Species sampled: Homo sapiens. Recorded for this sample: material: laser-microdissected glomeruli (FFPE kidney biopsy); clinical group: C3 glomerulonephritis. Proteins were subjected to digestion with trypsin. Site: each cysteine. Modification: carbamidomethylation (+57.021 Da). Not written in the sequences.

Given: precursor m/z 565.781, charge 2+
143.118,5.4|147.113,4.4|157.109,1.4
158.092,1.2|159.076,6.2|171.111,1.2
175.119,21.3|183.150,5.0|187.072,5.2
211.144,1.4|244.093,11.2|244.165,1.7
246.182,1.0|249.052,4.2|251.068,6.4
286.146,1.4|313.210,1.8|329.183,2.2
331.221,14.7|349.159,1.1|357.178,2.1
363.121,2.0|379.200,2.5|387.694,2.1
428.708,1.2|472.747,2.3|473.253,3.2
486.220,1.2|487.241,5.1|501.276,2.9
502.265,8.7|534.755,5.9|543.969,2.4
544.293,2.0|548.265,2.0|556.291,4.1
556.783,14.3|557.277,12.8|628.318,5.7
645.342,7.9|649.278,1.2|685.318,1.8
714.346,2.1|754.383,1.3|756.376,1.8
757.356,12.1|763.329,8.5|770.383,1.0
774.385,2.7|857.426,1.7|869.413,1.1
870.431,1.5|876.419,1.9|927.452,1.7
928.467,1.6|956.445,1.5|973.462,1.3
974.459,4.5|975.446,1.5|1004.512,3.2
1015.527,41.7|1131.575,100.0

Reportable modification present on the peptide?
Yes. Mods: deamidation on N1.

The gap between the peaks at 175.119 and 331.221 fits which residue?
gap=156.102; residue=arginine (R); residue mass=156.101

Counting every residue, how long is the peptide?
It contains 10 residues.

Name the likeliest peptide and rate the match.
N[Deamidated]AGIEAQDRR (99%)

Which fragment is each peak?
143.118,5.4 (internal GI-CO)|147.113,4.4 (?)|157.109,1.4 (y(1)-H2O)
158.092,1.2 (y(1)-NH3)|159.076,6.2 (a(2))|171.111,1.2 (internal GI)
175.119,21.3 (y(1))|183.150,5.0 (?)|187.072,5.2 (b(2))
211.144,1.4 (?)|244.093,11.2 (b(3))|244.165,1.7 (?)
246.182,1.0 (?)|249.052,4.2 (?)|251.068,6.4 (?)
286.146,1.4 (?)|313.210,1.8 (y(2)-H2O)|329.183,2.2 (a(4))
331.221,14.7 (y(2))|349.159,1.1 (?)|357.178,2.1 (b(4))
363.121,2.0 (?)|379.200,2.5 (?)|387.694,2.1 (y(6) 2+)
428.708,1.2 (?)|472.747,2.3 (y(8) 2+)|473.253,3.2 (?)
486.220,1.2 (b(5))|487.241,5.1 (?)|501.276,2.9 (?)
502.265,8.7 (?)|534.755,5.9 (?)|543.969,2.4 (?)
544.293,2.0 (?)|548.265,2.0 (?)|556.291,4.1 (y(4)-H2O)
556.783,14.3 (?)|557.277,12.8 (?)|628.318,5.7 (y(5)-NH3)
645.342,7.9 (y(5))|649.278,1.2 (?)|685.318,1.8 (b(7))
714.346,2.1 (?)|754.383,1.3 (?)|756.376,1.8 (y(6)-H2O)
757.356,12.1 (y(6)-NH3)|763.329,8.5 (?)|770.383,1.0 (?)
774.385,2.7 (y(6))|857.426,1.7 (?)|869.413,1.1 (?)
870.431,1.5 (?)|876.419,1.9 (?)|927.452,1.7 (?)
928.467,1.6 (?)|956.445,1.5 (b(9))|973.462,1.3 (?)
974.459,4.5 (?)|975.446,1.5 (?)|1004.512,3.2 (?)
1015.527,41.7 (y(9))|1131.575,100.0 (?)